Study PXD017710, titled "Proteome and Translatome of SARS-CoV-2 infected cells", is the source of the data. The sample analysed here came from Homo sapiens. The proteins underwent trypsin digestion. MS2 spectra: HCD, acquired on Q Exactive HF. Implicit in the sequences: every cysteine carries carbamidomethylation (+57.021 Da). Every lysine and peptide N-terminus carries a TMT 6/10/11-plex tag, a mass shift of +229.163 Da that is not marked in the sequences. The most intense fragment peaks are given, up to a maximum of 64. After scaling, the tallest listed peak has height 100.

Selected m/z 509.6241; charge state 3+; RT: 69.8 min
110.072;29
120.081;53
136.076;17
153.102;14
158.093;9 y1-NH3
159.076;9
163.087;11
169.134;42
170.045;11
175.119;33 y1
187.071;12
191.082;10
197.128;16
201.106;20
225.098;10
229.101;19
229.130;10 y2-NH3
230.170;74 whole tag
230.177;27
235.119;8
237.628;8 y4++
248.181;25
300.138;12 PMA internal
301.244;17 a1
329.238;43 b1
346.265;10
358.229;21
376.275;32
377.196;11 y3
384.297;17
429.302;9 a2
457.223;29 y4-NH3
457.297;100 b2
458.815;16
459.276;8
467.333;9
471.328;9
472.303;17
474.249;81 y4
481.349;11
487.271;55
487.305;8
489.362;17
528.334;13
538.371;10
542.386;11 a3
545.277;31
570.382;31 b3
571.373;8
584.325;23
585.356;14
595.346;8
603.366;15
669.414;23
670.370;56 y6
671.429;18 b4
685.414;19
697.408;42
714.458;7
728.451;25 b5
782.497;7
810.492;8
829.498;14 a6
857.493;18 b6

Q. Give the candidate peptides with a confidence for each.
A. VQLTGEPVPMAR (99%)

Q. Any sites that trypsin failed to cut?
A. No, none.

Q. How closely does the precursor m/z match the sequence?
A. Error +1.0 ppm vs. calculated m/z 509.6236.

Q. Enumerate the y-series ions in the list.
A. y1, y3, y4 and y6.

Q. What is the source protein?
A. Poliovirus receptor (PVR, P15151), residues 154 to 165.